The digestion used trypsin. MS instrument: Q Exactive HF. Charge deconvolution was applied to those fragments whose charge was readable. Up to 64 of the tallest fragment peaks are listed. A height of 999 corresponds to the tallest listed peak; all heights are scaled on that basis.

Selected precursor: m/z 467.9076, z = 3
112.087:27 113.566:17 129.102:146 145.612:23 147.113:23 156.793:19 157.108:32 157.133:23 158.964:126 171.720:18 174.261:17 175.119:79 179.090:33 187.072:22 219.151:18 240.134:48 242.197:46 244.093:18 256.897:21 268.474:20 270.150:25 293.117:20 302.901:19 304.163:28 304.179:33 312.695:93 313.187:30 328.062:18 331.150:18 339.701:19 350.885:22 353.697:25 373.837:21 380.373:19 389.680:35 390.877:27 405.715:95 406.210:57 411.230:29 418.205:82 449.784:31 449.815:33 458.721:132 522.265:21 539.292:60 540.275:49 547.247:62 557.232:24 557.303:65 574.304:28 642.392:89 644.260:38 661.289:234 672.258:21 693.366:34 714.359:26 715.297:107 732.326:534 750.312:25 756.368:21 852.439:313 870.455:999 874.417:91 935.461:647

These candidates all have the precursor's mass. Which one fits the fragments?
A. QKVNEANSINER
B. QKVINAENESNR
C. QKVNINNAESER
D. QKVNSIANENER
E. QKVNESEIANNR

It's D: QKVNSIANENER. Per candidate, the matched b and y ions number 3 for A, 1 for B, 2 for C, 8 for D and 1 for E.

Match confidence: firm
Assignments:
imm. R-NH3	112.087
y1-H2O	157.108
y1	175.119
b2-NH3	240.134
b5-H2O(2+)	270.150
y2	304.163
y5(2+)	331.150
y3	418.205
b5-H2O	539.292
b5-NH3	540.275
y4	547.247
b5	557.303
y5-NH3	644.260
y5	661.289
y6-NH3	715.297
y6	732.326